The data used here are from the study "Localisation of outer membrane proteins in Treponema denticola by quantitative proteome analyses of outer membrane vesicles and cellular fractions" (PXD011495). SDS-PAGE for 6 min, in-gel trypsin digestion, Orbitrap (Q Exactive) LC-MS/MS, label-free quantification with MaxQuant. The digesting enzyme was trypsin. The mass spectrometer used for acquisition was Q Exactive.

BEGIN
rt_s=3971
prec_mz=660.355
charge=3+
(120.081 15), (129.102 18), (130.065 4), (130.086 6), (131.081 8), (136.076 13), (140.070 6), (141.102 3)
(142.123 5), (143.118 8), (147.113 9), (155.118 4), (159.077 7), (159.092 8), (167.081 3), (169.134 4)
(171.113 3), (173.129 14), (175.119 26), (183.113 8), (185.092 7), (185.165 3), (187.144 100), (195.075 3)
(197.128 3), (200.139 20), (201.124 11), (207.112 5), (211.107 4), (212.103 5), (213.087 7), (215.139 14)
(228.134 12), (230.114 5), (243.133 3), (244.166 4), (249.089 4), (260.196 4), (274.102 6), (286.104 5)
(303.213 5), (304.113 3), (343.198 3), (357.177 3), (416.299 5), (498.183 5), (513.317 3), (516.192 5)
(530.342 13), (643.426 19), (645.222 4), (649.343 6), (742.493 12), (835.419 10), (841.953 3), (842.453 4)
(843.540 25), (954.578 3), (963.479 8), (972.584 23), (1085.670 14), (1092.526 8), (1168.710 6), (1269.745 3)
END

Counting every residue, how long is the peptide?
17 residues in total.

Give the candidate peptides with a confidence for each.
TIQTSDTM[Oxidation]LETVLNLKR
Confidence: very strong, 99%

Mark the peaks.
y1: 175.119
y2: 303.213
y3: 416.299
y4: 530.342
y5: 643.426
y6: 742.493
y7: 843.540
y8: 972.584
y9: 1085.670
b2: 215.139
b3: 343.198
y3-NH3++: 200.139
y4-NH3: 513.317
y8-H2O: 954.578
y10-CH4SO: 1168.710
y11-CH4SO: 1269.745
b2-H2O: 197.128
a2: 187.144
internal-TV-CO: 173.129
internal-TV-H2O: 183.113
internal-TV: 201.124
internal-QT-H2O: 212.103
internal-LN: 228.134
internal-QT: 230.114
internal-LE: 243.133
internal-TM[Oxidation]: 249.089
internal-TSD-H2O: 286.104
internal-TSD: 304.113